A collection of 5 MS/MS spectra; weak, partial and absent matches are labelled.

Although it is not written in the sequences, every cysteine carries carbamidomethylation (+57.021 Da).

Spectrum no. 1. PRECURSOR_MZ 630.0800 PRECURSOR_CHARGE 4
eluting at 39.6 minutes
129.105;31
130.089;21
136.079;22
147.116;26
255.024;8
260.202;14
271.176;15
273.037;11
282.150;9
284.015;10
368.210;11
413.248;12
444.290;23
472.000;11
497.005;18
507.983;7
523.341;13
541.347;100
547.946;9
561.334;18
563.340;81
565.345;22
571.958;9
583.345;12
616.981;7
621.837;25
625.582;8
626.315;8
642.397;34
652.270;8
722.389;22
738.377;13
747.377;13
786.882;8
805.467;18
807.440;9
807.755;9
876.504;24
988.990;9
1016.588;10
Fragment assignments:
- y4, 444.290
- b14³⁺, 547.946
- b17²⁺, 988.990
- prec-H2O⁴⁺, 625.582
- Imm-Y, 136.079
Potential peptides:
1) [+43.0058]-GEGHHLKSKRPNPCAYTPPSLK (0.60)
Neutral mass: 2516.291 Da

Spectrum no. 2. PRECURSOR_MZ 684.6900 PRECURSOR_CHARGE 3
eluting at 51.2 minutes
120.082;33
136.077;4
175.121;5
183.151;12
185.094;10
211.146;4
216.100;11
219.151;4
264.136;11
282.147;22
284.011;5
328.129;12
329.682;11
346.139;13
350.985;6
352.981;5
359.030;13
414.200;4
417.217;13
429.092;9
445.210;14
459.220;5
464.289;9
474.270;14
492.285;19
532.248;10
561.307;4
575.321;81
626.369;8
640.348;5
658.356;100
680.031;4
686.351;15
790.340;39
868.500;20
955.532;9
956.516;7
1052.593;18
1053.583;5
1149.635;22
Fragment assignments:
- y1, 175.121
- y4, 474.270
- y5, 561.307
- y6, 658.356
- y6²⁺, 329.682
- y8, 868.500
- y9, 955.532
- y10, 1052.593
- y11, 1149.635
- y11²⁺, 575.321
- b3, 346.139
- b4, 445.210
- b5, 532.248
- b8, 790.340
- y6-H2O, 640.348
- b3-H2O, 328.129
- a4, 417.217
- int LP-CO, 183.151
- int PS, 185.094
- int LP, 211.146
- int PPS-H2O, 264.136
- int PPS, 282.147
- int PPSPI, 492.285
- Imm-F, 120.082
Potential peptides:
1) [-17.0265]-QSFVSSNGLPPSPIPSPTTR (0.99)
Protein match: PPP2R1A-PPP2R2A-interacting phosphatase regulator 1 (PABIR1, Q96E09) | Protein's organism: Homo sapiens | Neutral mass: 2051.048 Da

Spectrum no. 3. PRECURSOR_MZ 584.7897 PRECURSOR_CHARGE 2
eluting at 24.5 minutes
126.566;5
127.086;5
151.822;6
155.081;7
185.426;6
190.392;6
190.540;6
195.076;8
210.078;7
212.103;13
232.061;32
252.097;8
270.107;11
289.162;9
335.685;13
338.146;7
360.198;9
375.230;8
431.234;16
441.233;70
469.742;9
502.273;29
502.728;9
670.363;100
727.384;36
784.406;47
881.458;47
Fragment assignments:
- y3, 289.162
- y4, 360.198
- y5, 431.234
- y6, 502.273
- y8, 670.363
- y8²⁺, 335.685
- y9, 727.384
- y10, 784.406
- y11, 881.458
- y11²⁺, 441.233
- y12²⁺, 469.742
- b3-H2O, 270.107
- int GP-CO, 127.086
- int GP, 155.081
- int GPG, 212.103
Potential peptides:
1) [+42.0106]-TSGPGGPAAAAGGR (0.99)
Protein match: Protein-L-histidine N-pros-methyltransferase (METTL9, Q9H1A3) | Protein's organism: Homo sapiens | Neutral mass: 1167.565 Da

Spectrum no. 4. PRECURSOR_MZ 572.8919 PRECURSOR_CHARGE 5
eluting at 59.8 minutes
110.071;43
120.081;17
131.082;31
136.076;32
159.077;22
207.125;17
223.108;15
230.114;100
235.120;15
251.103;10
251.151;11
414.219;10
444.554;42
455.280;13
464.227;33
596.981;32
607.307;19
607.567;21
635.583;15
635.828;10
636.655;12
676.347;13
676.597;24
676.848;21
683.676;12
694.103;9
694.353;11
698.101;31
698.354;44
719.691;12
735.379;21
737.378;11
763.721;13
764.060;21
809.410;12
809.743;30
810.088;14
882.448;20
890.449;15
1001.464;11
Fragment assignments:
- y2, 230.114
- y4, 464.227
- y7, 735.379
- y8, 882.448
- y15³⁺, 596.981
- y20³⁺, 763.721
- y21³⁺, 809.410
- b2, 159.077
- a2, 131.082
- int PH-CO, 207.125
- int SY-CO, 223.108
- int PH, 235.120
- int SY, 251.103
- int IH, 251.151
- Imm-H, 110.071
- Imm-F, 120.081
- Imm-Y, 136.076
- y20³⁺ iso1, 764.060
- y21³⁺ iso1, 809.743
Potential peptides:
1) ASYIHLQGSDLRPQFHQFTAVPHPN (0.90)
Protein match: Serine/threonine-protein phosphatase 5 (PPP5C, P53041) | Protein's organism: Homo sapiens | Neutral mass: 2859.423 Da

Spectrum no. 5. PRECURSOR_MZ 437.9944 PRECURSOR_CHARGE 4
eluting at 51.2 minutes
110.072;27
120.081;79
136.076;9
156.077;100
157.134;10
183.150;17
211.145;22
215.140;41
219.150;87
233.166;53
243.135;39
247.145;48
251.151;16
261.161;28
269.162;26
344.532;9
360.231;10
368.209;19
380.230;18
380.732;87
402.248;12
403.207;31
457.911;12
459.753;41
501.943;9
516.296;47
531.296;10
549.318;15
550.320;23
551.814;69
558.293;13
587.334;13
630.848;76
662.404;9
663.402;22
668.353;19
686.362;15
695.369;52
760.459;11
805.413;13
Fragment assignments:
- y1, 156.077
- y2, 269.162
- y4, 531.296
- y5, 668.353
- y6, 805.413
- y6²⁺, 403.207
- y7²⁺, 459.753
- y8²⁺, 516.296
- y8³⁺, 344.532
- y9²⁺, 551.814
- y9³⁺, 368.209
- y10²⁺, 587.334
- y11²⁺, 630.848
- y12²⁺, 695.369
- b2, 247.145
- b3, 360.231
- y2-H2O, 251.151
- y12-H2O²⁺, 686.362
- b5-H2O, 558.293
- a2, 219.150
- int LE-CO, 215.140
- int FL-CO, 233.166
- int LE, 243.135
- int FL, 261.161
- Imm-H, 110.072
- Imm-F, 120.081
- Imm-Y, 136.076
Potential peptides:
1) VFLESAALIHHYVIH (0.99)
Protein match: Zinc finger protein 264 (ZNF264, O43296) | Protein's organism: Homo sapiens | Neutral mass: 1747.948 Da

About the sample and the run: The biological material was derived from Homo sapiens. Fragment ions were generated by HCD.